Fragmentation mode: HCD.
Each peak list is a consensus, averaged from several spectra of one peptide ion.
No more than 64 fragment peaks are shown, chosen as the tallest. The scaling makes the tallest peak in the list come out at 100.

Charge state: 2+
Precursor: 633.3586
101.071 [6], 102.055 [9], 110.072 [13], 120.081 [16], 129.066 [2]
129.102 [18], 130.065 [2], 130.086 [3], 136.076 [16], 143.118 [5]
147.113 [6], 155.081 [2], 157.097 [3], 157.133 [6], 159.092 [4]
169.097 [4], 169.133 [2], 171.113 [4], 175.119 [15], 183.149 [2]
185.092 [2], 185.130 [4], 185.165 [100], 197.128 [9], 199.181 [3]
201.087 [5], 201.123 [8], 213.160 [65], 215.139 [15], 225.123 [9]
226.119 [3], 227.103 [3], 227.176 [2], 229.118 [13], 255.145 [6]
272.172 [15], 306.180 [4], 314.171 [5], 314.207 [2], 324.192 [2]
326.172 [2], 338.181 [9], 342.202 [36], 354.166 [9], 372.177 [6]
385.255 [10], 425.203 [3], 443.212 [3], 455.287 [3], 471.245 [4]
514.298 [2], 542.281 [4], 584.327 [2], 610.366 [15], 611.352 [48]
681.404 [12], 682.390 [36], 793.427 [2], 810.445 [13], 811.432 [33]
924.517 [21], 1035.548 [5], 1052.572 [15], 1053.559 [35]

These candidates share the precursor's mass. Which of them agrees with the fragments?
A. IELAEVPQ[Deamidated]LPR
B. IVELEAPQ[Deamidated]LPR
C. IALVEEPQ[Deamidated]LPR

B (IVELEAPQ[Deamidated]LPR).

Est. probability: 0.99
Interpreted peaks: {"imm(E)": 102.055, "internal AP": 169.097, "y1": 175.119, "a2": 185.165, "internal EA": 201.087, "internal VE-CO": 201.123, "b2": 213.160, "internal PQ[Deamidated]": 227.103, "internal VE": 229.118, "y2-NH3": 255.145, "y2": 272.172, "y5++": 306.180, "internal LEA": 314.171, "a3": 314.207, "b3-H2O": 324.192, "b3": 342.202, "internal ELE-H2O": 354.166, "internal ELE": 372.177, "y3": 385.255, "internal ELEA": 443.212, "b4": 455.287, "internal VELE": 471.245, "y4": 514.298, "b5": 584.327, "y5": 611.352, "y6": 682.390, "y7-H2O": 793.427, "y7": 811.432, "y8": 924.517, "y9-H2O": 1035.548, "y9": 1053.559}